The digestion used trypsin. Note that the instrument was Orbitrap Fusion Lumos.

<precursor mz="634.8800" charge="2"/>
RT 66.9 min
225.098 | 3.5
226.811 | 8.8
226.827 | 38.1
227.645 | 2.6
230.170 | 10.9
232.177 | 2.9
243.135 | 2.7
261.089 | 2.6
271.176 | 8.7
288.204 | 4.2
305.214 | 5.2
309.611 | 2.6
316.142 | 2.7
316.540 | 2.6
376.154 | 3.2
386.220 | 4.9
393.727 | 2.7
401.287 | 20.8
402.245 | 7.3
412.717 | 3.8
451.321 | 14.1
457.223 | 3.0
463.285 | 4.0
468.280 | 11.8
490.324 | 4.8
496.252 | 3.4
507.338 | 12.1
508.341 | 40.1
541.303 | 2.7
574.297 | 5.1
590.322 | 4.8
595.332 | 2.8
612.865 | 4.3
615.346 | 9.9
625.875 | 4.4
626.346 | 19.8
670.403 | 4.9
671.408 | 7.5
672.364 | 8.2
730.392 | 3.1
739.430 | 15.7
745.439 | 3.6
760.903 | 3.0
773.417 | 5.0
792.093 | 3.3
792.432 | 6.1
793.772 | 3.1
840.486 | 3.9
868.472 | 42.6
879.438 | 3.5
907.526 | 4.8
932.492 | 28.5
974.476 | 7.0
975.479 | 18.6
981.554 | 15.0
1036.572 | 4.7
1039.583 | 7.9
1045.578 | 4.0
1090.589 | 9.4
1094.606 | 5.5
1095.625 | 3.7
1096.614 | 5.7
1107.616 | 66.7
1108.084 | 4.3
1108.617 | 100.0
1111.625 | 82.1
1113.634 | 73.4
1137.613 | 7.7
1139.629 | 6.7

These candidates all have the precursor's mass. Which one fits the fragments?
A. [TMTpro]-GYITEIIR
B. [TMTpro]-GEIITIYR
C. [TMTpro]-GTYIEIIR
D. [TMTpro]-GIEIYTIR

Selected: C, [TMTpro]-GTYIEIIR. Counting the matched b and y ions gives 6 for A, 1 for B, 8 for C and 3 for D.

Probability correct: 0.99
Peak annotations:
m/z 868.472: b5
m/z 401.287: y3
m/z 626.346: b3
m/z 739.430: b4
m/z 981.554: b6
m/z 271.176: y2-NH3
m/z 305.214: tag ion
m/z 907.526: y7
m/z 625.875: p-H2O(2+)
m/z 288.204: y2
m/z 463.285: b2